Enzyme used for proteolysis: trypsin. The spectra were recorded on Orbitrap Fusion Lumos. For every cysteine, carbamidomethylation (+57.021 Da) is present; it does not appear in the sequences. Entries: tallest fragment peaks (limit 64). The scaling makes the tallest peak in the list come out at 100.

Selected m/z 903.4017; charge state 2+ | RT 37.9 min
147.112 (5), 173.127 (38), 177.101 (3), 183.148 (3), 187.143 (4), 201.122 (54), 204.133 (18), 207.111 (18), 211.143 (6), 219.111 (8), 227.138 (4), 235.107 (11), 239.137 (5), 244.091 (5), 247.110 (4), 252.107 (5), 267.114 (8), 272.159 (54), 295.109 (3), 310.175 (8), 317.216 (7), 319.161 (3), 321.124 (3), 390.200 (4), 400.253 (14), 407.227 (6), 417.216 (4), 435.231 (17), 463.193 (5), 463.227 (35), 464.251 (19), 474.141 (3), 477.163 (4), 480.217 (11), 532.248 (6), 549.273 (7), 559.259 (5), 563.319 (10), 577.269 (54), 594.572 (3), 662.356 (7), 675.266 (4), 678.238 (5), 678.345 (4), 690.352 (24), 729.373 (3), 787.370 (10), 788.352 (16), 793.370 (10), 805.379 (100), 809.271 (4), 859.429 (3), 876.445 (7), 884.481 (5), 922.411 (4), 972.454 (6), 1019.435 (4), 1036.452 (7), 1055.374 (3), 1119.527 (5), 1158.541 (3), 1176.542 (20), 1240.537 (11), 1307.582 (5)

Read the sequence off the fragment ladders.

With m/z 903.4017 and charge 2+, the precursor has a neutral mass of 1804.789 Da.

y series, reading in from the C-terminus, initial value water plus a proton (19.018):
y1 147.112: +128.094 = K
y2 204.133: +57.021 = G
y3 317.216: +113.083 = L/I
y4 464.251: +147.035 = M(+15.99)
y5 563.319: +99.068 = V
y6 678.345: +115.026 = D
y7 793.370: +115.025 = D
y8 922.411: +129.041 = E
y9 1036.452: +114.041 = N
y11 1240.537: +204.085 = a gap that may be F + G (this step gives no order)
Step from the final y ion to the whole peptide (MH+): 565.26 = an unread stretch

Starting from a proton (1.007), the b series reads from the N-terminus:
b2 201.122: +200.115 = a gap that may be L/I + S, or T + V (this step gives no order)
b3 272.159: +71.037 = A

Given the precursor mass, the b ion at 272.159 and the y ion at 1240.537 break bonds that are 294.11 apart: a gap that may be F + M(+15.99), or M + Y (this step gives no order)

These steps get as far as [gap 200.115]A[gap 294.11][gap 204.085]NEDDVM(+15.99)LGK, leaving the gaps open. L stands for leucine or isoleucine, which have the same mass.

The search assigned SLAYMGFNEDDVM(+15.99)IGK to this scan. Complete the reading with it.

200.115 = SL (calculated 200.116)
294.11 = YM (calculated 294.104)
204.085 = GF (calculated 204.090)
Its calculated mass is 1804.801 Da, and the precursor gives 1804.789.

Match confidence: high
What each peak is: 147.11 y1; 173.13 a2; 201.12 b2; 204.13 y2; 272.16 b3; 317.22 y3; 400.25 y4-CH4SO; 417.22 internal VM(+15.99)IG; 464.25 y4; 474.14 internal NEDD; 477.16 internal DDVM(+15.99); 563.32 y5; 678.35 y6; 729.37 y7-CH4SO; 793.37 y7; 922.41 y8; 972.45 y9-CH4SO; 1019.44 y9-NH3; 1036.45 y9; 1119.53 y10-CH4SO; 1176.54 y11-CH4SO; 1240.54 y11; 1307.58 y12-CH4SO